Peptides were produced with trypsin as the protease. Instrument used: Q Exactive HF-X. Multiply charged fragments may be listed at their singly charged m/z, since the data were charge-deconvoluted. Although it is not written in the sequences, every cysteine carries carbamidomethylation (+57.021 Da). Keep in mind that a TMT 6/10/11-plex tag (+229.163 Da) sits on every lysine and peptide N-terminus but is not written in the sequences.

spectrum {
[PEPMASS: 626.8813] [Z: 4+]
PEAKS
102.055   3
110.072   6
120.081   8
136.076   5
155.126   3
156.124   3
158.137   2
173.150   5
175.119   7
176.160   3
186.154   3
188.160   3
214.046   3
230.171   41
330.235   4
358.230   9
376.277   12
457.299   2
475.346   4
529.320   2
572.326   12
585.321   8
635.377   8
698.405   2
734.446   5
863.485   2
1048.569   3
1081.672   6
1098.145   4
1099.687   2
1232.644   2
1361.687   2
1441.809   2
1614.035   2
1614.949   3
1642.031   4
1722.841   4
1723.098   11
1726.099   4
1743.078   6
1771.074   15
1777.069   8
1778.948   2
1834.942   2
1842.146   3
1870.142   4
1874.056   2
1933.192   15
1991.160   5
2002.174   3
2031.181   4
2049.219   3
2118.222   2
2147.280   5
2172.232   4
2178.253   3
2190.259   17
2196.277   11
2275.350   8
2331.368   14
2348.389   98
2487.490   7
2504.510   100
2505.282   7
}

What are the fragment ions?
376.277 = y1 +K; 475.346 = y2 +V; 635.377 = y3 +C; 734.446 = y4 +V; 863.485 = y5 +E; 1048.569 = y7 +GQ; 1933.192 = y11; 2147.280 = y13 +VD; 358.230 = b1 +Q; 457.299 = b2 +V; 572.326 = b3 +D; 1099.687 = b6 +VAK; 1642.031 = b9 +KGQ; 1771.074 = b10 +E; 1870.142 = b11 +V; 2031.181 = y12-NH3; 1081.672 = b6-H2O; 330.235 = a1; 1614.035 = a9; 1743.078 = a10; 1842.146 = a11; 2504.510 = p; 102.055 = immonium E; 230.171 = tag ion

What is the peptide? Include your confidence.
QVDVAKKGQEVCVK [confident]

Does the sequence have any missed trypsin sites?
The peptide has 2, after K6 and K7.

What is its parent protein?
Eukaryotic translation initiation factor 5B (EIF5B, O60841), residues 1147 to 1160.

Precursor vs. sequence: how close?
Calc. m/z 626.8815, error -0.3 ppm.